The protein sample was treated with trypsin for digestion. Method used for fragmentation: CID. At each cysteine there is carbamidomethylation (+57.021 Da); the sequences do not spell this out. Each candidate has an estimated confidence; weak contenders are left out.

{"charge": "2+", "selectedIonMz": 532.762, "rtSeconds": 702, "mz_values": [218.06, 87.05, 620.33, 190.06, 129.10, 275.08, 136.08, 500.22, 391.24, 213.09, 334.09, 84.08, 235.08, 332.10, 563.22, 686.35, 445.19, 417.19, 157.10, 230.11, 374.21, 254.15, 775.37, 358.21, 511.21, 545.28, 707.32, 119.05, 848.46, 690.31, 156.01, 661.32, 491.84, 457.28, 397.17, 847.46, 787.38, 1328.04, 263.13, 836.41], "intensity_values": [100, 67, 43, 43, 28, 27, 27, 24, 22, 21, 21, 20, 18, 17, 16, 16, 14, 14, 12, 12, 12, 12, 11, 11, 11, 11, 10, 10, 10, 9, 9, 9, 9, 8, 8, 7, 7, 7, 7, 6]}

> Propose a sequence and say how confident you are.
1) GCNLYVKPN: very strong, 99%

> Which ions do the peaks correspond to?
- 84.08: imm. K-NH3
- 87.05: imm. N
- 190.06: a2
- 213.09: y2-NH3
- 218.06: b2
- 230.11: y2
- 332.10: b3
- 358.21: y3
- 417.19: a4
- 445.19: b4
- 457.28: y4
- 620.33: y5
- 707.32: b6
- 847.46: y7

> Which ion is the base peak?
The signal at m/z 218.06 is annotated b2: the first 2 residues (GC), charge 1+.

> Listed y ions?
y2, y3, y4, y5 and y7.

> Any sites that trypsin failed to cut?
There are none.